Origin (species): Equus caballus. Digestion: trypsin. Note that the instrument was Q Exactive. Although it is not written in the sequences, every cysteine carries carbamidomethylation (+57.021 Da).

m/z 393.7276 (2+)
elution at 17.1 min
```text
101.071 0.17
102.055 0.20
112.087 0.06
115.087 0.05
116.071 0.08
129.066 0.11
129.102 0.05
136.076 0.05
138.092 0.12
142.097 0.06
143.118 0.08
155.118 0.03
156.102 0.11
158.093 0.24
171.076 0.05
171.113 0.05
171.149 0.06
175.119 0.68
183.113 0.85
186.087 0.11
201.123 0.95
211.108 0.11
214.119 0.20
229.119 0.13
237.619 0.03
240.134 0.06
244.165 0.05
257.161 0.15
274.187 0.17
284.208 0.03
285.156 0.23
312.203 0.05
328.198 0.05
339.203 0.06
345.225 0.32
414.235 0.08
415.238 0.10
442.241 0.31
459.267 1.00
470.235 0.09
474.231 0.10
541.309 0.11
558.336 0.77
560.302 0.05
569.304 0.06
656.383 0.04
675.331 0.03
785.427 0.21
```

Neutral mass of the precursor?
785.441 Da, obtained as 2 × (m/z − 1.00728).

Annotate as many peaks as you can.
y1 +R = 175.119 | y2 +V = 274.187 | y3 +A = 345.225 | y4 +N = 459.267 | y5 +V = 558.336 | b2 +EV = 229.119 | y1-NH3 = 158.093 | y2-NH3 = 257.161 | y3-NH3 = 328.198 | y4-NH3 = 442.241 | y5-NH3 = 541.309 | b2-H2O = 211.108 | a1 = 102.055 | a2 = 201.123 | int(AV-CO) = 143.118 | int(AV) = 171.113 | int(NA) = 186.087 | int(VN) = 214.119 | int(VNA) = 285.156 | R-NH3 immonium = 112.087

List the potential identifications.
EVVNAVR (prob. 98%)

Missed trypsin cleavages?
No, none.